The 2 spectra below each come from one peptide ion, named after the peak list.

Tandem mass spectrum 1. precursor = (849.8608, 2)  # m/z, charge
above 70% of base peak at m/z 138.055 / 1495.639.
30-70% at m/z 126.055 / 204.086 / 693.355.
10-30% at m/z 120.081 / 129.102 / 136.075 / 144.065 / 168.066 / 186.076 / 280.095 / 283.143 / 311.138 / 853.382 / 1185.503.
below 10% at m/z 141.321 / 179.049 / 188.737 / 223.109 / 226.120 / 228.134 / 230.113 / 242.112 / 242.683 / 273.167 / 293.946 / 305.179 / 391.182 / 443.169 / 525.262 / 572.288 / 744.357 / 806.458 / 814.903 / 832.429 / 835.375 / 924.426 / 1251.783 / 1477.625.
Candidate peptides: {"FYTC(cam)AC(cam)PAGYTGK, carrying O-linked sugar of composition HexNAc1 (+203.079 Da) at an undetermined site": "probable, 90%"}
What each peak is: immonium F at 120.081, y1-H2O at 129.102, immonium Y at 136.075, HexNAc fragment oxonium at 138.055, HexNAc fragment oxonium at 144.065, HexNAc-2H2O oxonium at 168.066, HexNAc-H2O oxonium at 186.076, HexNAc oxonium at 204.086, internal PAG at 226.120, a2 at 283.143, y3 at 305.179, b2 at 311.138, y5 at 525.262, y7 at 693.355, y8-H2O at 835.375, y8 at 853.382, y9 at 924.426, y11 at 1185.503, Y0 at 1495.639

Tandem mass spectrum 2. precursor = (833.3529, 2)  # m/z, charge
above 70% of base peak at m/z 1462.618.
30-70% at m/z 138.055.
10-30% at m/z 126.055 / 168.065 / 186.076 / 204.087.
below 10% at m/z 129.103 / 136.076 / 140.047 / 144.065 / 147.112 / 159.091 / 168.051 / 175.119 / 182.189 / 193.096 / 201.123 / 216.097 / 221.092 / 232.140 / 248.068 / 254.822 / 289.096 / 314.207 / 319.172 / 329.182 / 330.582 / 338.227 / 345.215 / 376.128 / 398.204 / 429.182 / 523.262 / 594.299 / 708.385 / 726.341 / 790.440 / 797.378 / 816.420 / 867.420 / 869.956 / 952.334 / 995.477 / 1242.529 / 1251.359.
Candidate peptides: {"GYSC(cam)QC(cam)LAGFSGR with O-linked sugar of composition HexNAc1 (+203.079 Da); the site is not settled": "probable, 90%"}
What each peak is: immonium Y at 136.076, HexNAc fragment oxonium at 138.055, HexNAc fragment oxonium at 144.065, HexNAc-2H2O oxonium at 168.065, y1 at 175.119, HexNAc-H2O oxonium at 186.076, a2 at 193.096, HexNAc oxonium at 204.087, b2 at 221.092, y2 at 232.140, internal SC(cam) at 248.068, internal C(cam)Q at 289.096, y3 at 319.172, internal SC(cam)Q at 376.128, y5 at 523.262, y6 at 594.299, y8 at 867.420, y9 at 995.477, y11 at 1242.529, Y0 at 1462.618

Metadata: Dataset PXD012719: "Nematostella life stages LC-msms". The sample was obtained from Nematostella vectensis. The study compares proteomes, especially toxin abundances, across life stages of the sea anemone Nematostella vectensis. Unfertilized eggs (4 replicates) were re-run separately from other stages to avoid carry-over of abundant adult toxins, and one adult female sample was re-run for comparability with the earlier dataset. Proteolysis: trypsin. The instrument was Q Exactive. Processing: isotope clusters collapsed and converted to charge 1; other peaks left as measured.